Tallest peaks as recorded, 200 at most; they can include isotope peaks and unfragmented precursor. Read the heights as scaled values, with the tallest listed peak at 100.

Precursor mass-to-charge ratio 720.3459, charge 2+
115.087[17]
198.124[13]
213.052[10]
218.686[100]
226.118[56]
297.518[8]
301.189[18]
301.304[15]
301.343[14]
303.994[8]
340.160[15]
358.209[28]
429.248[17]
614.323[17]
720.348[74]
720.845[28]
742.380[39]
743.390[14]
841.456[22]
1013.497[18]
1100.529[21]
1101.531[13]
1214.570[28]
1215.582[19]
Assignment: PQNSGDVGAGQAGPGK (confident, 99%)
PTMs: none
Elemental formula: C58H94N20O23
Mass error: -2.0 ppm
Intensity explained: 72%
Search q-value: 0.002
Peptide ends: one end was not made by the enzyme
Residues whose order the peaks leave open: P1-Q2, G5-D6, G8-A9, G10-Q11, P14-K16
Peaks accounted for: y3 +PGK 301.19, y4 +G 358.21, y5 +A 429.25, y7 +GQ 614.32, y9 +GA 742.38, y10 +V 841.46, y12 +GD 1013.50, y13 +S 1100.53, y14 +N 1214.57, b2 +PQ 226.12, b3 +N 340.16, a2 198.12, precursor++ 720.35, precursor++ isotope 720.85, y9 isotope 743.39, y13 isotope 1101.53, y14 isotope 1215.58

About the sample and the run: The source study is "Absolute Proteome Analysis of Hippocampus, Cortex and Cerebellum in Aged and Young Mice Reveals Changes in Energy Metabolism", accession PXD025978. The material is from Mus musculus. Conditions of this sample: strain: C57BL/10J; extract: SDS lysate, MED FASP LysC and trypsin digest. Proteolysis was carried out with trypsin. Instrument: Q Exactive HF, HCD.